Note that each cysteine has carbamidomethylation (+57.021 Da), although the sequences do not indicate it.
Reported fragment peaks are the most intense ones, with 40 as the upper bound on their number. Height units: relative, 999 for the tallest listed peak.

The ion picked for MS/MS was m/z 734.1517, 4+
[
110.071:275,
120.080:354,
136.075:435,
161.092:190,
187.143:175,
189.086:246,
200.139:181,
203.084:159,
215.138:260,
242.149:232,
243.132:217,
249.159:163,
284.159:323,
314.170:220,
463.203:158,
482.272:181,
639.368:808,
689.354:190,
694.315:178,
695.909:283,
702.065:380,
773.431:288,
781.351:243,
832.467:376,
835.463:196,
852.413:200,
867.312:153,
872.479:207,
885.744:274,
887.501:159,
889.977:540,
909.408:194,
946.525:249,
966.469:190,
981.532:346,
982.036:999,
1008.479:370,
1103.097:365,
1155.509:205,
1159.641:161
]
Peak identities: imm(H) (110.071); a2 (161.092); b2 (189.086); b3-H2O (284.159); y4 (482.272); y22³⁺ (773.431); y24³⁺ (835.463); y18²⁺ (981.532); y21²⁺ (1103.097); y22²⁺ (1159.641)
Rank 1: STLQSVISGVGELDLDKGPVKKAEPHTK - weak, 60%

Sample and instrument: Organism of origin: Homo sapiens. Sample conditions: extract: whole proteome; method: triplex SILAC (light/medium/heavy), basic reversed-phase fractionation, Q Exactive; silac mix: light lenalidomide 1 uM, medium lenalidomide 10 uM, heavy DMSO; fraction: 16. Protease: trypsin. The data were collected using HCD fragmentation.